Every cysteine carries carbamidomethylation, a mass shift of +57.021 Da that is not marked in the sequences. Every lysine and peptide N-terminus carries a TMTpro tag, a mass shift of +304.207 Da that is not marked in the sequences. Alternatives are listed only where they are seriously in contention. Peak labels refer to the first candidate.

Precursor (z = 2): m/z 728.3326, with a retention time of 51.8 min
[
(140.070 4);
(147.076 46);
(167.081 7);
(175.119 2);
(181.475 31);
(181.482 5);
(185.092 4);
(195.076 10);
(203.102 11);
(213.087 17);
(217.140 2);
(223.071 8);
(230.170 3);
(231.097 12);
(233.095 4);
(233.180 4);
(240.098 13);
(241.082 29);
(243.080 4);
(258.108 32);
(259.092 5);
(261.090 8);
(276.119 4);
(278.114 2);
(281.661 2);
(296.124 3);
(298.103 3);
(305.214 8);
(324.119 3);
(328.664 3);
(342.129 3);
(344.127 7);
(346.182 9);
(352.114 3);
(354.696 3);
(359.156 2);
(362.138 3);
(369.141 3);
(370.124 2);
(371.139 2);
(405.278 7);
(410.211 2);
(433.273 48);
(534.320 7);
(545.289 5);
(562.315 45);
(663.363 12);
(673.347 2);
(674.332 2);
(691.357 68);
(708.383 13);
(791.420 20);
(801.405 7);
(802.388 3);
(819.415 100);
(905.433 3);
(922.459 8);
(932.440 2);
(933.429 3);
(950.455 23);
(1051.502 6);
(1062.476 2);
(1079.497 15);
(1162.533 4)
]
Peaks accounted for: 819.42 b4, 691.36 b3, 433.27 b1, 147.08 y1, 562.32 b2, 258.11 y2-H2O, 950.46 b5, 791.42 a4, 213.09 int(ET-H2O), 1079.50 b6, 663.36 a3, 231.10 int(ET), 203.10 int(ET-CO), 305.21 intact tag, 261.09 int(ME), 922.46 a5, 405.28 a1, 801.41 b4-H2O, 534.32 a2, 344.13 int(MET-H2O), 1051.50 a6, 259.09 y2-NH3, 545.29 b2-NH3, 276.12 y2, 243.08 int(ME-H2O), 1162.53 b7-H2O, 233.10 int(ME-CO), 933.43 b5-NH3, 362.14 int(MET), 802.39 b4-NH3, 359.16 y3-H2O, 1062.48 b6-NH3, 674.33 b3-NH3, 932.44 b5-H2O, 673.35 b3-H2O
Possible identities:
1. QEEQMETEQ, 99%
Monoisotopic mass: 1454.6520 Da
Error: -0.9 ppm
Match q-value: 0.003
Neutral mass: 1454.651 Da
Peptide ends: one end was not made by the enzyme
Order not shown by the fragments: none

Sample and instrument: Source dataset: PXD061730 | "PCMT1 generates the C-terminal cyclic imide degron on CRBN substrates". Species in the dataset: Homo sapiens and Mus musculus. Experimental condition: run type: fraction series; material: hippocampus; tmt channels: wild type and Crbn knockout mice (4 each); fraction: 4. Digestion protease: trypsin. These are HCD spectra acquired on Orbitrap Eclipse.